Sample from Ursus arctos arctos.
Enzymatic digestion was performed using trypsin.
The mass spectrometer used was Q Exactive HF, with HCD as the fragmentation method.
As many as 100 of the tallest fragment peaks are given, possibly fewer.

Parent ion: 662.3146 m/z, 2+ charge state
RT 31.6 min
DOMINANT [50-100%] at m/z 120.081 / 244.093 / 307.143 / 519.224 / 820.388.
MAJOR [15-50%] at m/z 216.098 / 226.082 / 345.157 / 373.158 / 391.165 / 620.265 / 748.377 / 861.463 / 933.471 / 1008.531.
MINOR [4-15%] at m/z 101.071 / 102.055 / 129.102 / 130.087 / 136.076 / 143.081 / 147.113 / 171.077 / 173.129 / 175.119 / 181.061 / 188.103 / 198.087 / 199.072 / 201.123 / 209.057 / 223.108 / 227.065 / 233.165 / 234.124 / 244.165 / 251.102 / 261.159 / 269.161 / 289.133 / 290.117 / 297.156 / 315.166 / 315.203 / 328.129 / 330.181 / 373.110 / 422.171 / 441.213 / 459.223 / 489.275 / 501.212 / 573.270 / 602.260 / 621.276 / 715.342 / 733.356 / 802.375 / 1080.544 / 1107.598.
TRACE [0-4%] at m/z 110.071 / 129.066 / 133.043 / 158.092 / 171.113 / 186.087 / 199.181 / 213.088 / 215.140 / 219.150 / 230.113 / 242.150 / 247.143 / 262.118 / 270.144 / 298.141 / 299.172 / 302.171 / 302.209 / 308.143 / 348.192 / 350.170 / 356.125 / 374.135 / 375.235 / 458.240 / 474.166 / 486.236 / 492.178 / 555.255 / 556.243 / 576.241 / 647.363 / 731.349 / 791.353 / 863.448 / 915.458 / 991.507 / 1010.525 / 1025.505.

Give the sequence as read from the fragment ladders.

A precursor at m/z 662.3146 with charge 2+ means a neutral mass of 1322.615 Da.

y-ion ladder, read starting at the C-terminus, from H2O plus a proton (19.018):
y1 147.113: +128.095 = K
y2 307.143: +160.030 = C(+57.02)
y3 422.171: +115.028 = D
y4 519.224: +97.053 = P
y5 620.265: +101.041 = T
y6 733.356: +113.091 = L/I
y7 820.388: +87.032 = S
y8 933.471: +113.083 = L/I
y9 1080.544: +147.073 = F
Remainder from the last y ion to MH+: 243.08 = a mass that would fit D + Q, or E + N

From a start of one proton (1.007), the b ions read from the N-terminal end:
b2 244.093: +243.086 = a mass that would fit D + Q, or E + N, or G + W
b3 391.165: +147.072 = F

So far the sequence reads {243.086}FLSLTPDC(+57.02)K, with masses in place of the unread parts. Mass does not tell L from I, so L stands for either.

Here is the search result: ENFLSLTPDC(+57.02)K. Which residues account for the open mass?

EN weighs 243.086, for the gap of 243.086.
Peptide mass: 1322.618 Da (calculated).

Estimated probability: 0.99
Matched peaks:
* 147.113 = y1
* 307.143 = y2
* 422.171 = y3
* 519.224 = y4
* 620.265 = y5
* 733.356 = y6
* 820.388 = y7
* 933.471 = y8
* 1080.544 = y9
* 244.093 = b2
* 391.165 = b3
* 129.102 = y1-H2O
* 130.087 = y1-NH3
* 289.133 = y2-H2O
* 290.117 = y2-NH3
* 501.212 = y4-H2O
* 602.260 = y5-H2O
* 715.342 = y6-H2O
* 802.375 = y7-H2O
* 915.458 = y8-H2O
* 226.082 = b2-H2O
* 227.065 = b2-NH3
* 374.135 = b3-NH3
* 486.236 = b4-H2O
* 573.270 = b5-H2O
* 102.055 = a1
* 216.098 = a2
* 173.129 = int(LS-CO)
* 201.123 = int(LS)
* 213.088 = int(PD)
* 215.140 = int(LT)
* 233.165 = int(FL-CO)
* 234.124 = int(NF-CO)
* 261.159 = int(FL)
* 262.118 = int(NF)
* 302.171 = int(SLT)
* 330.181 = int(FLS-H2O)
* 348.192 = int(FLS)
* 474.166 = int(TPDC(+57.02))
* 120.081 = immonium F
* 133.043 = immonium C(cam)